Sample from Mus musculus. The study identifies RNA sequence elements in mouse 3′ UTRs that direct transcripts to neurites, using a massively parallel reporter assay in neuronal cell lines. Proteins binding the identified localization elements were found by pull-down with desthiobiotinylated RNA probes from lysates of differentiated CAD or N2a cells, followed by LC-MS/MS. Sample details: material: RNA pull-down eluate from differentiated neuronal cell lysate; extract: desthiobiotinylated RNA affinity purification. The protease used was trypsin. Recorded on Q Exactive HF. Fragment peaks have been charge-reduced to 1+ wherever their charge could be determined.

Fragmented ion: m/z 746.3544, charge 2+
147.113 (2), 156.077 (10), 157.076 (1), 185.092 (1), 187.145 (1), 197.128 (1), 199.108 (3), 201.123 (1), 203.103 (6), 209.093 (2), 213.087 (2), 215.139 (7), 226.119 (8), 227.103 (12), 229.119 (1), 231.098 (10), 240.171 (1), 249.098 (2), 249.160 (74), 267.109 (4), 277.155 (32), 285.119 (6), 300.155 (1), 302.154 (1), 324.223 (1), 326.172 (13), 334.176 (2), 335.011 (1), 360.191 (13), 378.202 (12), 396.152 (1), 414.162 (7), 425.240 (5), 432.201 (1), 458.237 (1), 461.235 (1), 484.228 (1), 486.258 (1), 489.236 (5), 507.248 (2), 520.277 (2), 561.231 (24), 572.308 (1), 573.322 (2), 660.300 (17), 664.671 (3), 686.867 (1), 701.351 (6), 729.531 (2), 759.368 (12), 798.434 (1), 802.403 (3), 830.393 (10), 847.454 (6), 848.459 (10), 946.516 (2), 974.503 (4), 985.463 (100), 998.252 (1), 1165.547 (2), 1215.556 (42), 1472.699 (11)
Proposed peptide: YITEPEVVFEEH
Probability correct: 99%
Modifications: none | Chemical formula: C69H98N14O23 | Calculated mass: 1490.6929 Da | Mass error: +0.9 ppm | Intensity explained: 84% | Source protein: G-rich sequence factor 1 (Grsf1, Q8C5Q4) | Location: 348-359 | Precursor neutral mass: 1490.694 Da | Residues whose order the peaks leave open: Y1-I2, P5-E6
Peak annotations: [(156.077, "y1"), (187.145, "int IT-CO"), (197.128, "int IT-H2O"), (199.108, "int EP-CO"), (201.123, "int EV-CO"), (203.103, "int TE-CO"), (209.093, "int EP-H2O"), (213.087, "int TE-H2O"), (215.139, "int IT"), (227.103, "int EP"), (229.119, "int EV"), (231.098, "int TE"), (249.160, "a2"), (267.109, "y2-H2O"), (277.155, "b2"), (285.119, "y2"), (326.172, "int PEV"), (360.191, "b3-H2O"), (378.202, "b3"), (396.152, "y3-H2O"), (414.162, "y3"), (425.240, "int PEVV"), (484.228, "y8-H2O(2+)"), (489.236, "b4-H2O"), (507.248, "b4"), (561.231, "y4"), (572.308, "int PEVVF"), (660.300, "y5"), (701.351, "int PEVVFE"), (759.368, "y6"), (985.463, "y8"), (1215.556, "y10")]